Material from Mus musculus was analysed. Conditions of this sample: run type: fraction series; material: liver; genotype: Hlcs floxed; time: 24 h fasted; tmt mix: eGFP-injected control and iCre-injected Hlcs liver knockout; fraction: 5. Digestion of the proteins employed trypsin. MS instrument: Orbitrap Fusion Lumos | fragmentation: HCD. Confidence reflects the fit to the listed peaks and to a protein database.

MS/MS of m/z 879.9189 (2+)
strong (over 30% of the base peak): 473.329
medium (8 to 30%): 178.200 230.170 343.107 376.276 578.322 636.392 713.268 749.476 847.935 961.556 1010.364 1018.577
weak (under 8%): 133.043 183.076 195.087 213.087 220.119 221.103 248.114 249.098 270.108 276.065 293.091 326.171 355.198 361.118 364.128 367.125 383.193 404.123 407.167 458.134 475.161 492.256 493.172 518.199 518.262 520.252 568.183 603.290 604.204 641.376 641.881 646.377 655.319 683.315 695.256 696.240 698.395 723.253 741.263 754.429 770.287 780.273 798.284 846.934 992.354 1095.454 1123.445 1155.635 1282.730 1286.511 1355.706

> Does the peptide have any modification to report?
Yes, modified as follows: carbamidomethylation on C3 and a TMT 6/10/11-plex tag on K13.

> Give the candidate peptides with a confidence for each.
{"EAC(+57.02)DQHGPDIYPK(+229.16)": "confident"}

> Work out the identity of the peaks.
| m/z | ion |
|---|---|
| 133.043 | Imm-C(cam) |
| 183.076 | b2-H2O+ |
| 195.087 | int. HG |
| 213.087 | int. PD |
| 230.170 | tag ion |
| 270.108 | int. GPD |
| 276.065 | int. C(+57.02)D |
| 326.171 | int. PDI |
| 343.107 | b3-H2O+ |
| 361.118 | b3+ |
| 376.276 | y1+ |
| 383.193 | int. GPDI |
| 404.123 | int. C(+57.02)DQ |
| 407.167 | int. HGPD |
| 458.134 | b4-H2O+ |
| 473.329 | y2+ |
| 475.161 | int. AC(+57.02)DQ |
| 578.322 | y8++ |
| 604.204 | b5+ |
| 636.392 | y3+ |
| 713.268 | a6+ |
| 723.253 | b6-H2O+ |
| 741.263 | b6+ |
| 749.476 | y4+ |
| 770.287 | a7+ |
| 780.273 | b7-H2O+ |
| 798.284 | b7+ |
| 961.556 | y6+ |
| 992.354 | b9-H2O+ |
| 1010.364 | b9+ |
| 1018.577 | y7+ |
| 1095.454 | a10+ |
| 1123.445 | b10+ |
| 1155.635 | y8+ |
| 1286.511 | b11+ |

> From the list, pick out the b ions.
b3, b5, b6, b7, b9, b10 and b11.

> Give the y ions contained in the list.
y1, y2, y3, y4, y6, y7 and y8.

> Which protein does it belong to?
Oxygen-dependent coproporphyrinogen-III oxidase, mitochondrial (Cpox, P36552), residues 291 to 303.